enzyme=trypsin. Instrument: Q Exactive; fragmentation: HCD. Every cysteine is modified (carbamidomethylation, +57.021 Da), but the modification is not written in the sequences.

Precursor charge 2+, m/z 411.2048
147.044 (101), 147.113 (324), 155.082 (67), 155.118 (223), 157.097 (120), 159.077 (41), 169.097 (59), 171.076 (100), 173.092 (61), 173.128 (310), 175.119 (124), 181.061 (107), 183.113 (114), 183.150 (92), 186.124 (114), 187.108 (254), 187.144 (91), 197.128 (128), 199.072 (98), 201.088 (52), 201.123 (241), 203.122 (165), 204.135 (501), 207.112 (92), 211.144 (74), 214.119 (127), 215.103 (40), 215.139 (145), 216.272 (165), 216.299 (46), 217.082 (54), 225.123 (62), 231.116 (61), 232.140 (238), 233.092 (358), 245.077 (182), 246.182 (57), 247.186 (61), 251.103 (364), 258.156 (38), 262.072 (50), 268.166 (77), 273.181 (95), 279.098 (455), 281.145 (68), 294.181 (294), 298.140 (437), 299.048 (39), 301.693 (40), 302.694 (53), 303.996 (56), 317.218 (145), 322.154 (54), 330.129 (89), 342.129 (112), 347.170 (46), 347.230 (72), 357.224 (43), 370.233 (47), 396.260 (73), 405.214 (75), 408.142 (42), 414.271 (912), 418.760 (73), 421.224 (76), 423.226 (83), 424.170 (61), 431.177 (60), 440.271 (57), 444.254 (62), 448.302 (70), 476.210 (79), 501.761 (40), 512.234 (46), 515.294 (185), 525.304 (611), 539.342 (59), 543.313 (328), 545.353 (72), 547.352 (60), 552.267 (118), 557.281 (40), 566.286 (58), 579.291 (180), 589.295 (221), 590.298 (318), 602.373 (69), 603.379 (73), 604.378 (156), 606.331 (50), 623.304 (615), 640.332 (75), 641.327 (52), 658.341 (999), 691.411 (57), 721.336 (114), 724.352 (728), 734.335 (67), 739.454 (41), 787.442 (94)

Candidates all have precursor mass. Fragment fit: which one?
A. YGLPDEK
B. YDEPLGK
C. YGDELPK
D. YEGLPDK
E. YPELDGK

Answer: B

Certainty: very strong
Peak assignments: {"y6": 658.341, "y4": 414.271, "y5-H2O": 525.304, "y2": 204.135, "b2": 279.098, "a2": 251.103, "y5": 543.313, "y1": 147.113, "y2-NH3": 187.108, "y3": 317.218, "y2-H2O": 186.124, "DEP internal": 342.129, "PLG internal": 268.166, "y6-H2O": 640.332, "y4-H2O": 396.260, "b3": 408.142}